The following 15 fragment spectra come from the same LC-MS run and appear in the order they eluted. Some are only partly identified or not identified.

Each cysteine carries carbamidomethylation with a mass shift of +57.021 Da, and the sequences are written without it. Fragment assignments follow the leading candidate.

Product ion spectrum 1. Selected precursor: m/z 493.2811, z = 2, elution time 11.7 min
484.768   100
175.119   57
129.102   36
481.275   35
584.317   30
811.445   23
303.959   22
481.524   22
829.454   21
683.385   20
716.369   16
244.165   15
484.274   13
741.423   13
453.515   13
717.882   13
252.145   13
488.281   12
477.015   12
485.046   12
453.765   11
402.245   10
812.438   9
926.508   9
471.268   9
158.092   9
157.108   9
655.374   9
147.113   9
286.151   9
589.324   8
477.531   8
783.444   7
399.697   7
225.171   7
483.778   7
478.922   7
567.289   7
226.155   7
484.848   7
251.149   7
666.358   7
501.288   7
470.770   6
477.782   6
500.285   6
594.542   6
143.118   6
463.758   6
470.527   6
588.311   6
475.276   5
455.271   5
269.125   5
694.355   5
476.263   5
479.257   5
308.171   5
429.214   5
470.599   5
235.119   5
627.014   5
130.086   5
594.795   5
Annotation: 175.119 y1 +R | 402.245 y3 +VQ | 588.311 y5 +GE | 716.369 y6 +Q | 829.454 y7 +L | 455.271 b4 | 584.317 b5 +E | 683.385 b6 +V | 811.445 b7 +Q | 157.108 y1-H2O | 158.092 y1-NH3 | 286.151 y2-NH3 | 567.289 b5-NH3 | 666.358 b6-NH3 | 783.444 a7 | 484.274 prec-H2O++ | 484.768 prec-NH3++
Putative IDs:
* RLQGEVQR (0.99)
Precursor error: +1.2 ppm
Matched intensity: 44%
Bonds covered: 7 of 7
Measured neutral mass: 984.548 Da

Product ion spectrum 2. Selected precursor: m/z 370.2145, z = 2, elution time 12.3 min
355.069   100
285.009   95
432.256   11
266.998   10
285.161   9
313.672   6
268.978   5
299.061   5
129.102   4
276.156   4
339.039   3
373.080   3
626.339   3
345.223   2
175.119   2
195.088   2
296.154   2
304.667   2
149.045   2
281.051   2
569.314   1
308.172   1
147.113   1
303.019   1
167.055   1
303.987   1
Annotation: 175.119 y1 +R | 345.223 y3 +IG | 432.256 y4 +S | 569.314 y5 +H | 285.161 y5++ | 626.339 y6 +G | 313.672 y6++ | 308.172 b3 +LGH | 276.156 y5-H2O++ | 304.667 y6-H2O++
Putative IDs:
* LGHSIGR (0.90)
Precursor error: +1.0 ppm
Matched intensity: 15%
Bonds covered: 5 of 6
Measured neutral mass: 738.414 Da

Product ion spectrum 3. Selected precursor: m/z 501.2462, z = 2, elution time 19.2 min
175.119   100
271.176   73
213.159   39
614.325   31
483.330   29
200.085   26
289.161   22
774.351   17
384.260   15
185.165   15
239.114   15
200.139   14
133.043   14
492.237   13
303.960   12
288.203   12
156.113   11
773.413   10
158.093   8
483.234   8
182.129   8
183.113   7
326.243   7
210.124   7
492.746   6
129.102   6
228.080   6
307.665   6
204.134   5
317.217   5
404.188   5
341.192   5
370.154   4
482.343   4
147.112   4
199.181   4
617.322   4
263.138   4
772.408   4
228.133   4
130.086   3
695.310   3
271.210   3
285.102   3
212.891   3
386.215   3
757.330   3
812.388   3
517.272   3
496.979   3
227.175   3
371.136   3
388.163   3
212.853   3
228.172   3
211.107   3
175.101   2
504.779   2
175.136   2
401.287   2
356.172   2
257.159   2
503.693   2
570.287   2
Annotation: 175.119 y1 +R | 289.161 y2 +N | 404.188 y3 +D | 517.272 y4 +L | 614.325 y5 +P | 307.665 y5++ | 774.351 y6 +C | 228.133 b2 +QV | 388.163 b3 +C | 158.093 y1-NH3 | 757.330 y6-NH3 | 210.124 b2-H2O | 211.107 b2-NH3 | 370.154 b3-H2O | 371.136 b3-NH3 | 695.310 b6-H2O | 200.139 a2 | 492.237 prec-H2O++ | 133.043 immonium C(cam)
Putative IDs:
* QVCPLDNR (0.99)
Precursor error: +1.8 ppm
Matched intensity: 40%
Bonds covered: 6 of 7
Measured neutral mass: 1000.478 Da

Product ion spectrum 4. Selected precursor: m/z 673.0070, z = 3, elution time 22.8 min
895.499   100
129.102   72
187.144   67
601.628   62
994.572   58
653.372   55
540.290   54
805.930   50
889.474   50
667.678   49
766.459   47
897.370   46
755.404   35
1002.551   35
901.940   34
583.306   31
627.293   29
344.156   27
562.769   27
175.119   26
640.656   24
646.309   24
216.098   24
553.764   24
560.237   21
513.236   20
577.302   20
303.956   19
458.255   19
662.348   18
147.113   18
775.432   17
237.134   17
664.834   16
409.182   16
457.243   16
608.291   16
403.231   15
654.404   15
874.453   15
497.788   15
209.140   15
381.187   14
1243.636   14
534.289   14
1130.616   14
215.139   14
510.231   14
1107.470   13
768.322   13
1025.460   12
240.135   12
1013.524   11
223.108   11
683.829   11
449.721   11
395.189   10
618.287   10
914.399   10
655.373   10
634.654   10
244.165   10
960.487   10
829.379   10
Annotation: 147.113 y1 +K | 646.309 y6 | 1243.636 y11 | 901.940 y16++ | 601.628 y16+++ | 215.139 b2 +TL | 129.102 y1-H2O | 187.144 a2
Putative IDs:
* TLPGMHHPIQMKPADSEK (0.60)
Measured neutral mass: 2015.999 Da

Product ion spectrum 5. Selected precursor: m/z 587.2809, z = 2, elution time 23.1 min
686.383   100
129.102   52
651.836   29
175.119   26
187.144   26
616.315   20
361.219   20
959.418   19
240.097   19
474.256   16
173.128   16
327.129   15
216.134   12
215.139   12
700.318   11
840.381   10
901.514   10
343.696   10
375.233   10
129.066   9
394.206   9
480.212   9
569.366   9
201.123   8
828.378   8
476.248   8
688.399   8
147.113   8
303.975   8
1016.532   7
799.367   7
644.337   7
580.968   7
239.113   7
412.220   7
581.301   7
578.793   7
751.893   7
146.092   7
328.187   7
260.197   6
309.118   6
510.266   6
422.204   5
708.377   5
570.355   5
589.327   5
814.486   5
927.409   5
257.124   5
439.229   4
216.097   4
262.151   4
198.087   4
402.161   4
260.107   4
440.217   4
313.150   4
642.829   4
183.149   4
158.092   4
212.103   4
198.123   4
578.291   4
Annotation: 175.119 y1 +R | 700.318 y5 | 828.378 y6 +Q | 959.418 y7 +M | 480.212 y7++ | 215.139 b2 +TI | 158.092 y1-NH3 | 187.144 a2
Putative IDs:
* TIMQLCHDR (0.98)
Precursor error: +3.6 ppm
Matched intensity: 16%
Bonds covered: 4 of 8
Measured neutral mass: 1172.547 Da
Probable co-eluting peptide: QQSIAGSADSKPIDVSR, 3+, precursor 586.97. Ions: 257.124 b2 | 262.151 y2 | 361.219 y3 | 476.248 y4 | 589.327 y5 | 686.383 y6 | 901.514 y8 | 1016.532 y9

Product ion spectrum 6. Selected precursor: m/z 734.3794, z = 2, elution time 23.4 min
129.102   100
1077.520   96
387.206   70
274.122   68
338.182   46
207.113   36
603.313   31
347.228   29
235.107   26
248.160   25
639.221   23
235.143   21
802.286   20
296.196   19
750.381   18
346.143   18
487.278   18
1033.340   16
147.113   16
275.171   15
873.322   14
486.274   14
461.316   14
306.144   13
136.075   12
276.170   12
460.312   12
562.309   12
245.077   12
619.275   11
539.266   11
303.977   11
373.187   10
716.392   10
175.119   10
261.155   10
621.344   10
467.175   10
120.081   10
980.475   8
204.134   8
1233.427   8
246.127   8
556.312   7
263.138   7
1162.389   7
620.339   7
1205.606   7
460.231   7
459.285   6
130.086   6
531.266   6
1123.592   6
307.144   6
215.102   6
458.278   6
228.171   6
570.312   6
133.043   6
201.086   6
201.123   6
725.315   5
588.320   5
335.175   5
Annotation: 175.119 y1 +R | 338.182 y2 +Y | 750.381 y6 | 980.475 y8 +TE | 1077.520 y9 +P | 539.266 y9++ | 1205.606 y10 +K | 603.313 y10++ | 263.138 b2 +YV | 235.143 a2 | 136.075 immonium Y
Putative IDs:
* YVKPTEPVTDYR (0.99)
Precursor error: +2.5 ppm
Matched intensity: 25%
Bonds covered: 6 of 11
Measured neutral mass: 1466.744 Da
Probable co-eluting peptide: SFAECAYGDCCK, 2+, precursor 734.27. Ions: 147.113 y1 | 235.107 b2 | 306.144 b3 | 307.144 y2 | 467.175 y3 | 639.221 y5 | 802.286 y6 | 873.322 y7 | 1233.427 y10

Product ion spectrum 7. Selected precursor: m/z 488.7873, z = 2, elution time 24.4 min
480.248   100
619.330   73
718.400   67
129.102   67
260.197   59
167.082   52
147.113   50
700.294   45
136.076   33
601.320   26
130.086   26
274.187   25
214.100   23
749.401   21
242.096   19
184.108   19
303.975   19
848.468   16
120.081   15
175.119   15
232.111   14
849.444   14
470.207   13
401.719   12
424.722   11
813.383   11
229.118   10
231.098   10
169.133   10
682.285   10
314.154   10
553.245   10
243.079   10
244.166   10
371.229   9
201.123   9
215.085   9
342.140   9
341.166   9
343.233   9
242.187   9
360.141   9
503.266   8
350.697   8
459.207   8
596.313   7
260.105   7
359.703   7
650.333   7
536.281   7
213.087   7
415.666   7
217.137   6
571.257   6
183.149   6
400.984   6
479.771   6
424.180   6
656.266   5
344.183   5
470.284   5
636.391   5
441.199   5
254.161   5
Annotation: 147.113 y1 +K | 343.233 y3 +PV | 503.266 y4 +C | 650.333 y5 +F | 749.401 y6 +V | 848.468 y7 +V | 129.102 y1-H2O | 130.086 y1-NH3 | 120.081 immonium F
Putative IDs:
* KVVFCPVK (0.90)
Precursor error: +2.5 ppm
Matched intensity: 19%
Bonds covered: 6 of 7
Measured neutral mass: 975.560 Da

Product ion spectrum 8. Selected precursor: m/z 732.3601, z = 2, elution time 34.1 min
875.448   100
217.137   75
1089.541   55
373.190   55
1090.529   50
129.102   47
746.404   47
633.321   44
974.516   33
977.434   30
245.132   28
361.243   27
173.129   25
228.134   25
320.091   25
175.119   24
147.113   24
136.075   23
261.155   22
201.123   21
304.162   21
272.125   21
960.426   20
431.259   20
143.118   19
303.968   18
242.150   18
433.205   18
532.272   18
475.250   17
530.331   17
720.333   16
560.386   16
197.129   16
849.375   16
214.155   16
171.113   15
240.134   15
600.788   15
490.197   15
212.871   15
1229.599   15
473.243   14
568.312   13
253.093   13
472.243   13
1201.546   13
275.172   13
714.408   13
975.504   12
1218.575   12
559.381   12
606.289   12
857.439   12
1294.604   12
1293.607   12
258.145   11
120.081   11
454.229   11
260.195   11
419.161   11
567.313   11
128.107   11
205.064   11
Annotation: 175.119 y1 +R | 304.162 y2 +E | 433.205 y3 +E | 532.272 y4 +V | 633.321 y5 +T | 746.404 y6 +L | 875.448 y7 +E | 974.516 y8 +V | 1089.541 y9 +D | 1293.607 y11 +GM[Oxidation] | 171.113 b2 +VA | 228.134 b3 +G | 490.197 b5 +M[Oxidation]D | 857.439 y7-H2O | 1218.575 y10-H2O | 1229.599 y11-CH4SO | 143.118 a2 | 320.091 internal-GM[Oxidation]D | 419.161 internal-GM[Oxidation]DV | 1294.604 y11 isotope
Putative IDs:
* VAGM[Oxidation]DVELTVEER (0.99)
Precursor error: +5.7 ppm
Matched intensity: 37%
Bonds covered: 11 of 12
Measured neutral mass: 1462.706 Da

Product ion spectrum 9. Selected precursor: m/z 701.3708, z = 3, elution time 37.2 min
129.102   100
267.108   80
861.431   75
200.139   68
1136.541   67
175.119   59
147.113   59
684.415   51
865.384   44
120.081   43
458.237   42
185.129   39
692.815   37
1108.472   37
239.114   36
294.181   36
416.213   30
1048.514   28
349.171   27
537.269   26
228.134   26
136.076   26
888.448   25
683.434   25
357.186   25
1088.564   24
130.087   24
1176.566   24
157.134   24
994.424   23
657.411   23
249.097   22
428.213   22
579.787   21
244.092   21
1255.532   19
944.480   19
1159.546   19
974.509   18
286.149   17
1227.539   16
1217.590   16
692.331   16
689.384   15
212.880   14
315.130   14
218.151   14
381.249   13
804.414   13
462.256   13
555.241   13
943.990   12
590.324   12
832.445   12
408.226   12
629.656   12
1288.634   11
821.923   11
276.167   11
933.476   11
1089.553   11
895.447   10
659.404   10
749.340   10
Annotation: 147.113 y1 +K | 416.213 y4 +PGD | 692.331 y6 +FE | 888.448 y8 +PV | 821.923 y16++ | 895.447 y17++ +F | 943.990 y18++ +P | 629.656 y18+++ | 129.102 y1-H2O | 130.087 y1-NH3 | 120.081 immonium F
Putative IDs:
* KSPFAAAVGQEKPVFEPGDK (0.90)
Precursor error: +2.9 ppm
Matched intensity: 20%
Bonds covered: 7 of 19
Measured neutral mass: 2101.091 Da

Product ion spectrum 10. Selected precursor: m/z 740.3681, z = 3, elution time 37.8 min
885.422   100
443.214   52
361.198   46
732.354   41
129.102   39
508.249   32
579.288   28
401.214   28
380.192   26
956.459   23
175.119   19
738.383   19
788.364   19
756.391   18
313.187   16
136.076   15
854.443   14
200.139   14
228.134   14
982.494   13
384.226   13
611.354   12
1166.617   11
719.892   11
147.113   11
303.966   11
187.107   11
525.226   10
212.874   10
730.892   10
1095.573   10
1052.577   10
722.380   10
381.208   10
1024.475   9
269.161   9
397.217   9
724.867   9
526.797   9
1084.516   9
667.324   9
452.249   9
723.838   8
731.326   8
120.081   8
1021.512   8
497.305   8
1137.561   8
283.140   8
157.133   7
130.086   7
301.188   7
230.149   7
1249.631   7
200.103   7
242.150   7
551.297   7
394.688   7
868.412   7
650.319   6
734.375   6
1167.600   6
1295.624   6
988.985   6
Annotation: 175.119 y1 +R | 361.198 y2 +W | 788.364 y6 | 394.688 y6++ | 885.422 y7 +P | 443.214 y7++ | 956.459 y8 +A | 1084.516 y9 +Q | 732.354 y13++ | 228.134 b2 +QV | 756.391 b8 | 723.838 y13-NH3++ | 452.249 b5-NH3 | 738.383 b8-H2O | 200.139 a2 | 200.103 internal-QA | 242.150 internal-LGA | 283.140 internal-PGQ | 380.192 internal-PPGQ | 508.249 internal-PPGQQ | 579.288 internal-PPGQQA
Putative IDs:
* QVLGAESAPPGQQAPPNTDWR (0.90)
Precursor error: +2.6 ppm
Matched intensity: 53%
Bonds covered: 8 of 20
Measured neutral mass: 2218.082 Da

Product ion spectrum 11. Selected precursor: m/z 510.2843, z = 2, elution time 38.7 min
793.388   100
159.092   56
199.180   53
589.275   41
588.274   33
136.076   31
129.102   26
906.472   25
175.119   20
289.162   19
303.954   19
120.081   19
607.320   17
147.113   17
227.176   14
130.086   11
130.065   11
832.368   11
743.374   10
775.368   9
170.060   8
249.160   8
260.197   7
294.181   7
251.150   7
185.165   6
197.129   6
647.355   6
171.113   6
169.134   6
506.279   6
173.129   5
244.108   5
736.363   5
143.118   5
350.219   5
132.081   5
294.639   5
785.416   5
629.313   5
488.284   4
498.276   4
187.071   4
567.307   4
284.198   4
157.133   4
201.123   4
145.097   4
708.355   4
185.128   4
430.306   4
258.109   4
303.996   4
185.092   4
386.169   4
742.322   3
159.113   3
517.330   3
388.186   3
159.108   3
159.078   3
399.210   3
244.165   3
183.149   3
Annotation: 175.119 y1 +R | 506.279 y4 +SLM | 607.320 y5 +T | 736.363 y6 +E | 793.388 y7 +G | 906.472 y8 +L | 227.176 b2 +IL | 284.198 b3 +G | 775.368 y7-H2O | 199.180 a2
Putative IDs:
* ILGETSLMR (0.99)
Precursor error: +5.8 ppm
Matched intensity: 34%
Bonds covered: 6 of 8
Measured neutral mass: 1018.554 Da

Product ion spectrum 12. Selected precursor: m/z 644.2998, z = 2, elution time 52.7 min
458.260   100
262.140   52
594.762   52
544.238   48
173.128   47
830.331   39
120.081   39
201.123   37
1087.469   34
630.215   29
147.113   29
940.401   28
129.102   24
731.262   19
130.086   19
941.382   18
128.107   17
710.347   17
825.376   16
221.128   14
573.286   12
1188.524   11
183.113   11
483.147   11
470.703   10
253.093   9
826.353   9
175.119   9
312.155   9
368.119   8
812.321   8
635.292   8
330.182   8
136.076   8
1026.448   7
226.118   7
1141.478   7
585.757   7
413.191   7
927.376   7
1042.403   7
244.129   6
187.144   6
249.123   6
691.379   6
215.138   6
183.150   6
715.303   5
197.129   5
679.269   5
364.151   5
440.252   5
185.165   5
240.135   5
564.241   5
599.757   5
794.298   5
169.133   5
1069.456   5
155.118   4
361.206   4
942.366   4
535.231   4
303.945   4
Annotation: 147.113 y1 +K | 361.206 y3 +DV | 825.376 y6 +WDY | 413.191 y6++ | 927.376 b7 | 1042.403 b8 +D | 1141.478 b9 +V | 129.102 y1-H2O | 130.086 y1-NH3 | 635.292 prec-H2O++ | 120.081 immonium F | 136.076 immonium Y
Putative IDs:
* FDSLWDYDVK (0.85)
Precursor error: +2.4 ppm
Matched intensity: 18%
Bonds covered: 4 of 9
Measured neutral mass: 1286.585 Da

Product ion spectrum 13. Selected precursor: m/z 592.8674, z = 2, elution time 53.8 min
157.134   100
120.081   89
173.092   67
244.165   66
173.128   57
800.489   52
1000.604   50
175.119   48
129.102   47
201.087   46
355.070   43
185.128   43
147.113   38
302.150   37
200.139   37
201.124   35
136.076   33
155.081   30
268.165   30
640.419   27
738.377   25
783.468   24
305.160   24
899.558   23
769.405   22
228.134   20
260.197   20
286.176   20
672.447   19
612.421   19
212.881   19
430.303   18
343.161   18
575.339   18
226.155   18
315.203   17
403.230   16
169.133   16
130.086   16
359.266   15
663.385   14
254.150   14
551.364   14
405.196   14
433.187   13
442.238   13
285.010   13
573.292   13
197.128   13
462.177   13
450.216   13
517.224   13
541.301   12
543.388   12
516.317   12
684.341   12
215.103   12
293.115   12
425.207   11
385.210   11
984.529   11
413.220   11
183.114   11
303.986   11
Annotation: 147.113 y1 +K | 260.197 y2 +L | 359.266 y3 +V | 430.303 y4 +A | 543.388 y5 +I | 800.489 y7 +QE | 899.558 y8 +V | 1000.604 y9 +T | 185.128 b2 +AI | 286.176 b3 +T | 129.102 y1-H2O | 130.086 y1-NH3 | 783.468 y7-NH3 | 268.165 b3-H2O | 157.134 a2
Putative IDs:
* AITVQEIAVLK (0.99)
Precursor error: +2.2 ppm
Matched intensity: 31%
Bonds covered: 8 of 10
Measured neutral mass: 1183.720 Da

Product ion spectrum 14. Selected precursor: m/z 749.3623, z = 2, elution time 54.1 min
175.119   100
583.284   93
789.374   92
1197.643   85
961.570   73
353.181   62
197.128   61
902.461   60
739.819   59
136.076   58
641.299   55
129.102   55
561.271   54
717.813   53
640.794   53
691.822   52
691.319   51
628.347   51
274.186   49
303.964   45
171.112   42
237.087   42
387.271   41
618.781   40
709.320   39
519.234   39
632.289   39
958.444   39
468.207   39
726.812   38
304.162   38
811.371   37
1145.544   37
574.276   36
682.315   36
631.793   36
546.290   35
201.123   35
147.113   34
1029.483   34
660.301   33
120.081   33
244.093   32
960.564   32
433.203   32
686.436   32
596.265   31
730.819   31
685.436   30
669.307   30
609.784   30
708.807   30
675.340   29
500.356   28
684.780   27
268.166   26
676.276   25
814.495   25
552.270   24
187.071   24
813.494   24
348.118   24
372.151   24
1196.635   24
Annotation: 175.119 y1 +R | 304.162 y2 +E | 433.203 y3 +E | 546.290 y4 +L | 675.340 y5 +E | 789.374 y6 +N | 902.461 y7 +L | 1145.544 y9 +DQ | 353.181 b3 +[Gln->pyro-Glu]-QIQ | 468.207 b4 +D | 596.265 b5 +Q | 197.128 a2 | 372.151 internal-QDQ
Putative IDs:
* [Gln->pyro-Glu]-QIQDQLNELEER (0.99)
Precursor error: -0.4 ppm
Matched intensity: 24%
Bonds covered: 9 of 11
Measured neutral mass: 1496.710 Da

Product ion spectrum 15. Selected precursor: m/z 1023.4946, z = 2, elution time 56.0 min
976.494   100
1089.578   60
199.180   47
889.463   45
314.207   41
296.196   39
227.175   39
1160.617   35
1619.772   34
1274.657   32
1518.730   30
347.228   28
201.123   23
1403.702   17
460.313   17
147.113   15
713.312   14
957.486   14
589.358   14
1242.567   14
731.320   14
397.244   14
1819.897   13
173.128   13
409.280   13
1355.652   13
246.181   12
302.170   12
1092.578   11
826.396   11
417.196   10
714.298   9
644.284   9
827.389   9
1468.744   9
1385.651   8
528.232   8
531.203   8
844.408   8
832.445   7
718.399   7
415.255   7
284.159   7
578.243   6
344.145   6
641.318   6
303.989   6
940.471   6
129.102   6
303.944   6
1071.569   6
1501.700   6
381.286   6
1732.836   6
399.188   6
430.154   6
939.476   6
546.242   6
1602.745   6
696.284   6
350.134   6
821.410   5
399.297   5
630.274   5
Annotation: 147.113 y1 +K | 1242.567 y10 | 1355.652 y11 +L | 1468.744 y12 +I | 344.145 b3 +VED | 578.243 b5 +AY | 129.102 y1-H2O | 201.123 a2
Putative IDs:
* VEDAYILTCNVSLEYEK (0.90)
Precursor error: +4.1 ppm
Matched intensity: 9%
Bonds covered: 5 of 16
Measured neutral mass: 2044.975 Da
Probable co-eluting peptide: LISLTDENALSGNEELTVK, 2+, precursor 1023.53. Ions: 227.175 b2 | 246.181 y2 | 314.207 b3 | 347.228 y3 | 460.313 y4 | 589.358 y5 | 718.399 y6 | 832.445 y7 | 889.463 y8 | 957.486 b9 | 976.494 y9 | 1089.578 y10 | 1160.617 y11 | 1274.657 y12 | 1403.702 y13 | 1518.730 y14 | 1619.772 y15 | 1819.897 y17

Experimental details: The biological material was derived from Homo sapiens. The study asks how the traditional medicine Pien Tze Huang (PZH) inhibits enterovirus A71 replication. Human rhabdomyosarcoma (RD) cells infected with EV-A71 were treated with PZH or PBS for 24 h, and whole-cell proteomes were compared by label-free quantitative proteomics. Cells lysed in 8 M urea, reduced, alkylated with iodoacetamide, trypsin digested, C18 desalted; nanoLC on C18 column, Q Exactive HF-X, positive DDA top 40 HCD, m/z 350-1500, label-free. Peptides were produced with trypsin as the protease. Precursor fragmentation: HCD.